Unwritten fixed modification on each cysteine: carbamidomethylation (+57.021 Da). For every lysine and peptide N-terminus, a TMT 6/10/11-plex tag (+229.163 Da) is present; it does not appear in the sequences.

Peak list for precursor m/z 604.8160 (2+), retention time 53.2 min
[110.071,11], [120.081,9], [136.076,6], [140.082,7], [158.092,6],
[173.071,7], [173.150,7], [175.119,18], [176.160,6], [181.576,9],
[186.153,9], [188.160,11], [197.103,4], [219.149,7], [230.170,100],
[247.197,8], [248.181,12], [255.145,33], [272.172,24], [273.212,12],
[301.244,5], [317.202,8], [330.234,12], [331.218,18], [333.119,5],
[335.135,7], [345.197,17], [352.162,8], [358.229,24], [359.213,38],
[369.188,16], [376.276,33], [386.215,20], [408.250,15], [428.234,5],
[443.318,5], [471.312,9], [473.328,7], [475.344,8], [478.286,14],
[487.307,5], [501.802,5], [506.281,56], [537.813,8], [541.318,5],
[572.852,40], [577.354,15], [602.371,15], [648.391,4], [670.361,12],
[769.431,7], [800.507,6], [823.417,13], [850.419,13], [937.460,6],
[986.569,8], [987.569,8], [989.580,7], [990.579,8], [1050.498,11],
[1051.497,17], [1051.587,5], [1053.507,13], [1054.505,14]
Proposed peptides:
  EFVW[+31.9898]NPR - good, 90%
Molecular formula: C53[13C]4H82N13[15N]O15
Calculated mass: 1207.6189 Da
Explained intensity: 45%
Protein: Sodium/potassium-transporting ATPase subunit beta-2 (Atp1b2, P14231)
Location: 19-25
Species: Mus musculus
Ions assigned:
imm(F)	120.081
y1-17	158.092
y1	175.119
cleaved tag	230.170
y2-17	255.145
y2	272.172
a1	331.218
b1	359.213
y3-17	369.188
y3	386.215
a2	478.286
b2	506.281
a3	577.354
b4	823.417
y6	850.419
b5	937.460

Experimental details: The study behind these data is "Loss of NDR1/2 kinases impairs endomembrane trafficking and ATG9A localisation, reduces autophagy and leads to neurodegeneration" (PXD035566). The analysed material came from Mus musculus. Proteins were proteolysed with trypsin. Spectra were recorded on Orbitrap Eclipse using HCD fragmentation.